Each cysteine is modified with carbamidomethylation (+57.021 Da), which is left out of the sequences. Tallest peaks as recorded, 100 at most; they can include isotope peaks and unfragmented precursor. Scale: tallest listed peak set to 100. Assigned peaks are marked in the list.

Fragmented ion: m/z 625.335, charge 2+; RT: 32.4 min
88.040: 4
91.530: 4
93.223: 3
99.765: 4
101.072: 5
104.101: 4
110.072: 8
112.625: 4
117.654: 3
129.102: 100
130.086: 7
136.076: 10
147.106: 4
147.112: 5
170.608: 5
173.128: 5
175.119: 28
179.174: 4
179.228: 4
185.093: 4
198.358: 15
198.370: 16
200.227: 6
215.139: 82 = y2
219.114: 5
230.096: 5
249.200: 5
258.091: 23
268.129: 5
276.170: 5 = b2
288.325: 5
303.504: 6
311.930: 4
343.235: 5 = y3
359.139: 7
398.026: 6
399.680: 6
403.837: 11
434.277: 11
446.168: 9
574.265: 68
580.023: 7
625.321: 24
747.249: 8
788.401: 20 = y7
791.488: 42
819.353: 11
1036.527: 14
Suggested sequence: KFSVPCTSKPV (confidence 0.90)
Modified residues: only the fixed ones; Molecular formula: C56H92N14O16S; Theoretical neutral mass: 1248.6536 Da; Share of listed intensity explained: 17%; Bonds covered: 4 of 10; Observed mass: 1248.655 Da; Order not shown by the fragments: K1-F2, S3-V4, P5-S8, P10-V11

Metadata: Sample origin: Schistosoma mansoni. Proteins were proteolysed with trypsin.